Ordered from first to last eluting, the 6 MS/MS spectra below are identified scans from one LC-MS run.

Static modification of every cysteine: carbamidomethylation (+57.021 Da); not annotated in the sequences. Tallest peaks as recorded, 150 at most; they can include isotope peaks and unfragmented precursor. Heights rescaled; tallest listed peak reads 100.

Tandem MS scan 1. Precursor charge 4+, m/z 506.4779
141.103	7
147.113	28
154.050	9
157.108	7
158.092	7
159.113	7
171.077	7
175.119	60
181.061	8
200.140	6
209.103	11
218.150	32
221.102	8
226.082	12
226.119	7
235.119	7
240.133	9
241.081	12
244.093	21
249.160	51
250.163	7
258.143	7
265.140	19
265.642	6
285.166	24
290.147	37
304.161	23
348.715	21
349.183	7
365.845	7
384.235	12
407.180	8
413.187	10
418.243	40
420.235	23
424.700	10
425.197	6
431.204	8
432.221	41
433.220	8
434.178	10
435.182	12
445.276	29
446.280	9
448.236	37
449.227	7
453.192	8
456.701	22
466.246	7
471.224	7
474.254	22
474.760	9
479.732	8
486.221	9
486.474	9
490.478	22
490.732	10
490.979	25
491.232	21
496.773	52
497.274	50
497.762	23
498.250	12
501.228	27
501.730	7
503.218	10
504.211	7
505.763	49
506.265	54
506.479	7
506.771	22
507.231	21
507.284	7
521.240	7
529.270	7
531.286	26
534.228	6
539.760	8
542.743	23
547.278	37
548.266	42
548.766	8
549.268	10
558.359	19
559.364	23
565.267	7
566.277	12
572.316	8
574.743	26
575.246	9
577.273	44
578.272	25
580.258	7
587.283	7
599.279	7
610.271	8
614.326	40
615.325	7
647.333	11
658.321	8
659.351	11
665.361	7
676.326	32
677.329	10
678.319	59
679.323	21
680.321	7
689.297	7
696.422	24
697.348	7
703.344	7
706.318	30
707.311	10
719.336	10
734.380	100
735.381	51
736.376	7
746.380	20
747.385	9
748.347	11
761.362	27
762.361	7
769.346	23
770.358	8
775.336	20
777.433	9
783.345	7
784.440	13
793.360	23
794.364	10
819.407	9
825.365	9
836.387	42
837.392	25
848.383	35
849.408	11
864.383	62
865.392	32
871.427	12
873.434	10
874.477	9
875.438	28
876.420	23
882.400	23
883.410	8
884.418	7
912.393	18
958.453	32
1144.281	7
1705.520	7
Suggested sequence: RQYEESAHM[Oxidation]AQEEKDR
Confidence: 0.99
Not ruled out: n/a
Formula: C81H127N27O32S
Explained intensity: 37%
Bonds covered: 14 of 15
Organism: Mytilus edulis
Stretches of unproven order: R1-Q2
What each peak is: y1+ (175.119), y2+ (290.147), y3+ (418.243), y4+ (547.278), y5+ (676.326), y5+++ (226.119), y7+ (875.438), y9++ (580.258), b2+ (285.166), b3+ (448.236), b4+ (577.273), b5+ (706.318), b6+ (793.360), b7+ (864.383), b8++ (501.228), b9++ (574.743), b10++ (610.271), b10+++ (407.180), y1-H2O+ (157.108), y1-NH3+ (158.092), y4-H2O+ (529.270), y4-H2O++ (265.140), y5-H2O+ (658.321), y8-NH3++ (503.218), y9-CH4SO++ (548.266), b3-NH3+ (431.204), b5-NH3+ (689.297), b6-H2O+ (775.336), a3+ (420.235), a5+ (678.319), a7+ (836.387), parent-CH4SO++++ (490.478), parent++++ (506.479), y4-H2O++ 13C (265.642), parent-CH4SO++++ 13C (490.732), b8++ 13C (501.730), y9-CH4SO++ 13C (548.766), y9-CH4SO++ 13C2 (549.268), b9++ 13C (575.246), b4+ 13C (578.272), y5+ 13C (677.329), a5+ 13C (679.323), a5+ 13C2 (680.321), b6+ 13C (794.364), a7+ 13C (837.392), b7+ 13C (865.392)

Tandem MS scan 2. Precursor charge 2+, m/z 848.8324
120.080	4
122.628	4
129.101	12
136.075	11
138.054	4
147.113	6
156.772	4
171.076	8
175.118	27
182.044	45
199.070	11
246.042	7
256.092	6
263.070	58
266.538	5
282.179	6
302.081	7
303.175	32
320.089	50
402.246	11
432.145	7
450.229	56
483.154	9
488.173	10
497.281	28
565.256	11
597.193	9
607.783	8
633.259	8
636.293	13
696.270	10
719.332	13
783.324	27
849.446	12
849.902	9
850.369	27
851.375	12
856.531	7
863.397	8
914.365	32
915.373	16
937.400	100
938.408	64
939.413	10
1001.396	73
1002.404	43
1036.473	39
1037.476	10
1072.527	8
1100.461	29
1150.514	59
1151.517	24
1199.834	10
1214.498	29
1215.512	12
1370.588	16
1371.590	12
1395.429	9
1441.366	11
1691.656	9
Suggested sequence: DM[Oxidation]GYNVSMM[Oxidation]ADSTSR
Confidence: 0.98
Not ruled out: n/a
Formula: C65H105N19O28S3
Explained intensity: 75%
Bonds covered: 11 of 14
Organism: Mytilus edulis
Stretches of unproven order: D1-M2, S12-S14
What each peak is: y1+ (175.118), y4+ (450.229), y5+ (565.256), y6+ (636.293), y7+ (783.324), y8+ (914.365), y9+ (1001.396), y10+ (1100.461), y11+ (1214.498), b2+ (263.070), b3+ (320.089), b4+ (483.154), b5+ (597.193), b6+ (696.270), y7-CH4SO+ (719.332), y8-CH4SO+ (850.369), y9-CH4SO+ (937.400), y10-CH4SO+ (1036.473), y11-CH4SO+ (1150.514), y13-CH4SO+ (1370.588), b2-CH4SO+ (199.070), b3-CH4SO+ (256.092), b3-H2O+ (302.081), imm. Y (136.075), y8-CH4SO+ 13C (851.375), y8+ 13C (915.373), y9-CH4SO+ 13C (938.408), y9-CH4SO+ 13C2 (939.413), y9+ 13C (1002.404), y10-CH4SO+ 13C (1037.476), y11-CH4SO+ 13C (1151.517), y13-CH4SO+ 13C (1371.590)

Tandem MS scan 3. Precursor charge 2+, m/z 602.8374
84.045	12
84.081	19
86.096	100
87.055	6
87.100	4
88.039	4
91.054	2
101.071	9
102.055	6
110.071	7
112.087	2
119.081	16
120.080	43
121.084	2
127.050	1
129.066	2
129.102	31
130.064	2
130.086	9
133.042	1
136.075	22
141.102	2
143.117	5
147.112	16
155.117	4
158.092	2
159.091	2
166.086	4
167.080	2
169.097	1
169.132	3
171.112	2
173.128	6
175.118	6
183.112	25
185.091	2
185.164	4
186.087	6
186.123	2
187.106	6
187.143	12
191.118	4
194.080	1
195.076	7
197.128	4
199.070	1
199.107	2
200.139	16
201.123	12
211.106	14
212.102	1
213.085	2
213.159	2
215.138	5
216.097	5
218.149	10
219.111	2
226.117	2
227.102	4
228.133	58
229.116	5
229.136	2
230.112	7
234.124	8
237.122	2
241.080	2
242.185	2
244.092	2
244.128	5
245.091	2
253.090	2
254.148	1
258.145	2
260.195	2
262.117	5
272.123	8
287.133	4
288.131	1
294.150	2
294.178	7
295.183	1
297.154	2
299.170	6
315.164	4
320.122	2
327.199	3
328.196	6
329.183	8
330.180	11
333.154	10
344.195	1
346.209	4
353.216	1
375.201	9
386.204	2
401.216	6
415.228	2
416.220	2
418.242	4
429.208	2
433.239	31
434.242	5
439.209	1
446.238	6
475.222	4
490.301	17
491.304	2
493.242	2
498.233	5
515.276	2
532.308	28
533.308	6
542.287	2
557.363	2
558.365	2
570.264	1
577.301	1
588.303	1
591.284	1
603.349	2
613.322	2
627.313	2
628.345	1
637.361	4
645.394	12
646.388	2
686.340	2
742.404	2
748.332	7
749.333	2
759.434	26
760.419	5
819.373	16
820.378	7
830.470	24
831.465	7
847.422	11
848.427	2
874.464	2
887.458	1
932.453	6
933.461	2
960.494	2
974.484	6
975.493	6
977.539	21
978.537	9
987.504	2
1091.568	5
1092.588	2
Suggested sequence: LNFANIVSQAK
Confidence: 0.99
Not ruled out: n/a
Formula: C54H89N15O16
Explained intensity: 62%
Bonds covered: 9 of 10
Organism: Mytilus edulis
Stretches of unproven order: L1-N2
What each peak is: y1+ (147.112), y2+ (218.149), y3+ (346.209), y4+ (433.239), y5+ (532.308), y6+ (645.394), y7+ (759.434), y8+ (830.470), y9+ (977.539), b2+ (228.133), b3+ (375.201), b4+ (446.238), y1-H2O+ (129.102), y1-NH3+ (130.086), y2-NH3+ (201.123), y3-H2O+ (328.196), y3-NH3+ (329.183), y4-H2O+ (415.228), y5-NH3+ (515.276), y5-NH3++ (258.145), y7-NH3+ (742.404), b2-NH3+ (211.106), b4-NH3+ (429.208), a2+ (200.139), a4+ (418.242), AN-CO internal (158.092), VS-H2O internal (169.097), IV-CO internal (185.164), AN internal (186.087), VS internal (187.106), FA-CO internal (191.118), IV internal (213.159), SQ internal (216.097), FA internal (219.111), NF-CO internal (234.124), NF internal (262.117), SQA internal (287.133), VSQ-H2O internal (297.154), ANI internal (299.170), VSQ internal (315.164), NIV internal (327.199), NFA internal (333.154), VSQA internal (386.204), imm. Q-NH3 (84.045), imm. K-NH3 (84.081), imm. L/I (86.096), imm. N (87.055), imm. Q (101.071), imm. F (120.080), imm. L/I 13C (87.100), imm. F 13C (121.084), b2+ 13C (229.136), y4+ 13C (434.242), y5+ 13C (533.308), y9+ 13C (978.537)

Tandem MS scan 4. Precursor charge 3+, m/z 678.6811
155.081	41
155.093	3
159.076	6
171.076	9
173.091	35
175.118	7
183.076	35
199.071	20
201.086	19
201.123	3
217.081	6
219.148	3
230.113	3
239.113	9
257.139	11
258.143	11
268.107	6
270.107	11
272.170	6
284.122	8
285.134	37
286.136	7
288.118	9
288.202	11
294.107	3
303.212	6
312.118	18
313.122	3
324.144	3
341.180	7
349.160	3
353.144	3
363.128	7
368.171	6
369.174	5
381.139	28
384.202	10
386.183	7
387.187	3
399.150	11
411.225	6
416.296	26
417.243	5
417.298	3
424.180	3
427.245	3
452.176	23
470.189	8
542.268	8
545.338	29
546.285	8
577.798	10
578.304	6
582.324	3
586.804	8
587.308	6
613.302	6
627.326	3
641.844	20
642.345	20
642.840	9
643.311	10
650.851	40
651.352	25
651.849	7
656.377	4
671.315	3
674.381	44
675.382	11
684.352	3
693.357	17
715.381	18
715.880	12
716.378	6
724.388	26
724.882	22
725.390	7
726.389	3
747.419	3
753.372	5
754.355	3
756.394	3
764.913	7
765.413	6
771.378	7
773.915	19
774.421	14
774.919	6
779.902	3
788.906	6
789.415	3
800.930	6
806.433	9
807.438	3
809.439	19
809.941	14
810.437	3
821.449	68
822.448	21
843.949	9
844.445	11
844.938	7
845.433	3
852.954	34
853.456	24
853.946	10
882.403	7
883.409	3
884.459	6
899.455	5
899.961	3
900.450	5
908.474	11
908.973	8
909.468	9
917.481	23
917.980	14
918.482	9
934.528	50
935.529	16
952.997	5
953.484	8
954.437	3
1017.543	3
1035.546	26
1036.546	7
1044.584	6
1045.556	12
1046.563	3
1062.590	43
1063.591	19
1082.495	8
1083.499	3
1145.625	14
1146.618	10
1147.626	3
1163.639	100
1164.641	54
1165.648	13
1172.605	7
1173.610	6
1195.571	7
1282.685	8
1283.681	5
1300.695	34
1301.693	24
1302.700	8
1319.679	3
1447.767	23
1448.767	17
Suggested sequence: EAESAVFHTQLFEELRK
Confidence: 0.99
Not ruled out: n/a
Formula: C91H140N24O29
Explained intensity: 74%
Bonds covered: 15 of 16
Organism: Mytilus edulis
Stretches of unproven order: R16-K17
What each peak is: y2+ (303.212), y3+ (416.296), y4+ (545.338), y5+ (674.381), y6+ (821.449), y6++ (411.225), y7+ (934.528), y8+ (1062.590), y9+ (1163.639), y9++ (582.324), y10+ (1300.695), y10++ (650.851), y11+ (1447.767), y11++ (724.388), y12++ (773.915), y13++ (809.439), y14++ (852.954), y15++ (917.481), y16++ (952.997), b2+ (201.086), y8-H2O+ (1044.584), y8-NH3+ (1045.556), y9-H2O+ (1145.625), y10-H2O+ (1282.685), y10-H2O++ (641.844), y10-NH3++ (642.345), y11-H2O++ (715.381), y12-H2O++ (764.913), y13-NH3++ (800.930), y14-H2O++ (843.949), y14-NH3++ (844.445), y15-H2O++ (908.474), b2-H2O+ (183.076), b3-H2O+ (312.118), b4-H2O+ (399.150), b5-H2O+ (470.189), b9-H2O+ (954.437), b10-H2O+ (1082.495), b11-H2O+ (1195.571), a2+ (173.091), SA internal (159.076), ES-H2O internal (199.071), ES internal (217.081), TQ internal (230.113), HT internal (239.113), FH-CO internal (257.139), SAV internal (258.143), AES-H2O internal (270.107), FH internal (285.134), AES internal (288.118), FHT-H2O internal (368.171), VFH internal (384.202), FHT internal (386.183), ESAV internal (387.187), FH internal 13C (286.136), b3-H2O+ 13C (313.122), y3+ 13C (417.298), y10++ 13C (651.352), y10++ 13C2 (651.849), y5+ 13C (675.382), y11-H2O++ 13C (715.880), y11-H2O++ 13C2 (716.378), y12-H2O++ 13C (765.413), y12++ 13C (774.421), y12++ 13C2 (774.919), y13++ 13C (809.941), y13++ 13C2 (810.437), y6+ 13C (822.448), y14++ 13C (853.456), y15-H2O++ 13C (908.973), y15-H2O++ 13C2 (909.468), y15++ 13C (917.980), y15++ 13C2 (918.482), y7+ 13C (935.529), y8-NH3+ 13C (1046.563), y8+ 13C (1063.591), b10-H2O+ 13C (1083.499), y9+ 13C (1164.641), y9+ 13C2 (1165.648), y10-H2O+ 13C (1283.681), y10+ 13C (1301.693), y10+ 13C2 (1302.700), y11+ 13C (1448.767)

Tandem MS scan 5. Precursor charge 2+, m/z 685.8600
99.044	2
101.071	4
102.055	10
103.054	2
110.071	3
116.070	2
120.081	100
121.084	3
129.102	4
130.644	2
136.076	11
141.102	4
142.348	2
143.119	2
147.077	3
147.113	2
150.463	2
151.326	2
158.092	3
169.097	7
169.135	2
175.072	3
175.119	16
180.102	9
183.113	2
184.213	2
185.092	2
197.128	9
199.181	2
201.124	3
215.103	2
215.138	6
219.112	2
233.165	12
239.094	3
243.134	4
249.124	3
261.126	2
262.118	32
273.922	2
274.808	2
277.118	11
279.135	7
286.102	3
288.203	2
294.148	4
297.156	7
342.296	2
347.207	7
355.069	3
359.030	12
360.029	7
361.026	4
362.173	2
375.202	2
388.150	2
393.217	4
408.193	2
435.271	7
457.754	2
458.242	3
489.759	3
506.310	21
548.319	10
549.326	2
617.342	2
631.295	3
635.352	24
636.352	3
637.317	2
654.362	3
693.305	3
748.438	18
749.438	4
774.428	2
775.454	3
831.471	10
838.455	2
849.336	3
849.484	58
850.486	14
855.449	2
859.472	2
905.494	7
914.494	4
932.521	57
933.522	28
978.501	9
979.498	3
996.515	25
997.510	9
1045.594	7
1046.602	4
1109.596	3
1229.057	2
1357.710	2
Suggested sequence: GGFIM[Oxidation]TLEAFLR
Confidence: 0.99
Not ruled out: n/a
Formula: C63H99N15O17S
Explained intensity: 68%
Bonds covered: 9 of 11
Organism: Mytilus edulis
Stretches of unproven order: G1-F3
What each peak is: y1+ (175.119), y2+ (288.203), y3+ (435.271), y4+ (506.310), y5+ (635.352), y6+ (748.438), y7+ (849.484), y8+ (996.515), y9+ (1109.596), b3+ (262.118), b4+ (375.202), y1-NH3+ (158.092), y5-H2O+ (617.342), y7-H2O+ (831.471), y8-CH4SO+ (932.521), y8-H2O+ (978.501), y8-H2O++ (489.759), b5-CH4SO+ (458.242), a4+ (347.207), TL-H2O internal (197.128), TL internal (215.138), AF internal (219.112), LE internal (243.134), IM[Oxidation] internal (261.126), IM[Oxidation]T internal (362.173), FIM[Oxidation] internal (408.193), imm. E (102.055), imm. F (120.081), imm. F 13C (121.084), y5+ 13C (636.352), y6+ 13C (749.438), y7+ 13C (850.486), y8-CH4SO+ 13C (933.522), y8-H2O+ 13C (979.498), y8+ 13C (997.510)

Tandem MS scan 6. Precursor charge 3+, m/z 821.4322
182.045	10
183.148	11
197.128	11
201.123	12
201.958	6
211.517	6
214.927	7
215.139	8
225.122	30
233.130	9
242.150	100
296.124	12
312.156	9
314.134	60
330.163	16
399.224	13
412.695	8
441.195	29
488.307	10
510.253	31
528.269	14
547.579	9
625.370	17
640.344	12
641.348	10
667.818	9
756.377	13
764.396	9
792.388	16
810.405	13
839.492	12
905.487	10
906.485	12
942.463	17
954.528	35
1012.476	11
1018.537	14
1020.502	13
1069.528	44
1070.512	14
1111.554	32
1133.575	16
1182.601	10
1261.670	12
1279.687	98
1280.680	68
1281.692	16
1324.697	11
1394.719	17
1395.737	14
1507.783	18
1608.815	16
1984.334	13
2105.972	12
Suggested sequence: LQWPTDLTIDPLDDTLHILDK
Confidence: 0.90
Not ruled out: n/a
Formula: C112H176N26O36
Explained intensity: 58%
Bonds covered: 9 of 20
Organism: Mytilus edulis
Stretches of unproven order: L1-Q2, W3-L7, P11-D13, T15-L16, I18-K21
What each peak is: y4+ (488.307), y5+ (625.370), y7+ (839.492), y8+ (954.528), y11+ (1279.687), y11++ (640.344), y12+ (1394.719), y13+ (1507.783), y14+ (1608.815), b2+ (242.150), y11-H2O+ (1261.670), b2-NH3+ (225.122), PTD-H2O internal (296.124), TDL-H2O internal (312.156), PTD internal (314.134), TDL internal (330.163), DPLD internal (441.195), PTDLT internal (528.269), PTDLTI internal (641.348), y11+ 13C (1280.680), y11+ 13C2 (1281.692)

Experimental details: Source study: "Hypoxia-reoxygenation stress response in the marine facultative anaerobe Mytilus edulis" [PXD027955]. Source organism: Mytilus edulis. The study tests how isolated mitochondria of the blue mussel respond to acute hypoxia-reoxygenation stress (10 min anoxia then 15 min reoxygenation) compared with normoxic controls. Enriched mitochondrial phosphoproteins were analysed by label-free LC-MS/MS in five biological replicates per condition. Sample details: material: digestive gland mitochondria; extract: phosphoprotein enrichment; treatment: normoxic control. Cleavage enzyme: trypsin. Tandem mass spectra were obtained on Q Exactive.